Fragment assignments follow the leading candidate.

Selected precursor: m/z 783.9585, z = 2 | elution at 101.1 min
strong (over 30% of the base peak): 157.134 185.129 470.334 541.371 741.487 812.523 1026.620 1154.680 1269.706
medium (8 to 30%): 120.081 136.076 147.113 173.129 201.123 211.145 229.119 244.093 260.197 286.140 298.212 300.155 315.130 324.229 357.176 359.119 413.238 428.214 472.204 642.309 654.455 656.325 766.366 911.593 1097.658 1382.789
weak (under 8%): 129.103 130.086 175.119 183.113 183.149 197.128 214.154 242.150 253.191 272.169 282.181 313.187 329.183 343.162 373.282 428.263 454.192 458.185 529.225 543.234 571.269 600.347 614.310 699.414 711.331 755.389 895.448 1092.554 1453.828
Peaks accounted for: y1 +K = 147.113; y2 +L = 260.197; y3 +L = 373.282; y4 +P = 470.334; y5 +A = 541.371; y6 +I = 654.455; y7 +S = 741.487; y8 +A = 812.523; y9 +V = 911.593; y10 +D = 1026.620; y11 +A = 1097.658; y12 +G = 1154.680; y13 +D = 1269.706; y14 +L = 1382.789; y15 +A = 1453.828; b2 +IA = 185.129; b3 +L = 298.212; b4 +D = 413.238; b7 +GAD = 656.325; b8 +V = 755.389; y1-H2O = 129.103; y1-NH3 = 130.086; b10-H2O = 895.448; a2 = 157.134; internal-SI-CO = 173.129; internal-SI-H2O = 183.113; internal-PL-CO = 183.149; internal-SI = 201.123; internal-PL = 211.145; internal-LD = 229.119; internal-DGA = 244.093; internal-IAP = 282.181; internal-LDG = 286.140; internal-ALD = 300.155; internal-PLL = 324.229; internal-GADV = 343.162; internal-ALDG = 357.176; internal-DGAD = 359.119
Candidates:
#1 IALDGADVASIAPLLK	very strong, 99%
Formula: C71H123N17O22 | Matched intensity: 83% | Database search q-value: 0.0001 | Source protein: Large ribosomal subunit protein uL10 (rplJ, A0A3G8M165) | Protein positions: 60-75 | Observed mass: 1565.902 Da | Residues the ladder does not order: none

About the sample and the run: Taxonomy: Methylocystis hydrogenophila. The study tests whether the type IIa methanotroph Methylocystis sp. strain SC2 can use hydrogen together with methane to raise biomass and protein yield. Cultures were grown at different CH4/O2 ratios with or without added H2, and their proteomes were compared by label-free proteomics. Sample details: strain: SC2; material: cells. The enzyme used for digestion was trypsin. The instrument used was Q Exactive.